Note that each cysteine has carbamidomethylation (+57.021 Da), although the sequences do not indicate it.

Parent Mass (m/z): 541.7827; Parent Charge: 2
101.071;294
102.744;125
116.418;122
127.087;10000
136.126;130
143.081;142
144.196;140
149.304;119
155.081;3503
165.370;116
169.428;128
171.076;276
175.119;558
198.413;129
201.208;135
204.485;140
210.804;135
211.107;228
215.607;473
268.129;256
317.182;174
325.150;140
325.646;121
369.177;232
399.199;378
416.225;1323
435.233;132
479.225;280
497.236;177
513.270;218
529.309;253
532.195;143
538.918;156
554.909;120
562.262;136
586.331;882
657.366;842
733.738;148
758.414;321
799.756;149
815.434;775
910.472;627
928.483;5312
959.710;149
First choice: GPP(ox)GTAGIP(ox)GAR
Probability: 75%
Other possibilities: nothing close
Fragment annotation: 127.087 a2, 143.081 P(ox)G-CO internal, 155.081 b2, 171.076 P(ox)G internal, 175.119 y1, 211.107 PP(ox) internal, 268.129 b3, 325.150 b4, 369.177 PP(ox)GT internal, 399.199 y4-NH3, 416.225 y4, 479.225 b6-H2O, 497.236 b6, 513.270 y11(2+), 529.309 y5, 586.331 y6, 657.366 y7, 758.414 y8, 815.434 y9, 910.472 y10-H2O, 928.483 y10

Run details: The study's record names Homo sapiens and Mus musculus. Recorded for this sample: strain: HEp3; material: tumor xenograft; health: head and neck squamous cell carcinoma; tumor state: dormant; extract: decellularized ECM-enriched insoluble fraction. The protein sample was treated with trypsin for digestion. Acquisition instrument: LTQ Orbitrap Velos.